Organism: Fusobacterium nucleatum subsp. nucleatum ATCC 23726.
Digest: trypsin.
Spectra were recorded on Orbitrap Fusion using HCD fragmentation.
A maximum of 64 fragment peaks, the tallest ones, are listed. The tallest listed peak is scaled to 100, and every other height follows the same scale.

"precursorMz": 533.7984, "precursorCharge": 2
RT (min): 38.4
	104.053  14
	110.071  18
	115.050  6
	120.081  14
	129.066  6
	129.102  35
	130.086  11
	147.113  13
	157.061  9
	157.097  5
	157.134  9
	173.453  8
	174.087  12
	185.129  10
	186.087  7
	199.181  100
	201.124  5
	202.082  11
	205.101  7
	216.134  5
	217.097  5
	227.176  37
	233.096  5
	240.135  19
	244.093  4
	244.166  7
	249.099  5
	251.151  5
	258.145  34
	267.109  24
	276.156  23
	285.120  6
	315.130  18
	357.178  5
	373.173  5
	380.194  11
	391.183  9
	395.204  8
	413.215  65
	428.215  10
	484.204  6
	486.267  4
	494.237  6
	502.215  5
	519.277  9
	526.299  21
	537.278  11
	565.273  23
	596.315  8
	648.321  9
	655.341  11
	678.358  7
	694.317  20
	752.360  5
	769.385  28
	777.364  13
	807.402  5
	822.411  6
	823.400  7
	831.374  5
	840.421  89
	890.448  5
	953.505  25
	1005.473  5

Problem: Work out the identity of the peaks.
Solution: [(110.071, "imm H"), (129.102, "y1-H2O"), (130.086, "y1-NH3"), (147.113, "y1"), (157.134, "internal-LA-CO"), (185.129, "internal-LA"), (186.087, "internal-AN"), (199.181, "a2"), (227.176, "b2"), (244.093, "internal-NE"), (249.099, "internal-HE-H2O"), (251.151, "internal-IH"), (258.145, "y2-H2O"), (267.109, "internal-HE"), (276.156, "y2"), (315.130, "internal-ANE"), (357.178, "internal-NEI"), (380.194, "internal-EIH"), (395.204, "y3-H2O"), (413.215, "y3"), (428.215, "internal-LANE"), (494.237, "internal-NEIH"), (526.299, "y4"), (655.341, "y5"), (752.360, "y6-NH3"), (769.385, "y6"), (822.411, "y7-H2O"), (823.400, "y7-NH3"), (840.421, "y7"), (953.505, "y8")]

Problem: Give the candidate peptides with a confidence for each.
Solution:
1) ILANEIHEK (0.99)
Looks chimeric with: NSGTMTDIEEKDEK/3 at m/z 532.91, with b2 202.082, y3 391.183, y4 519.277, y5 648.321, y6 777.364, y7 890.448, y8 1005.473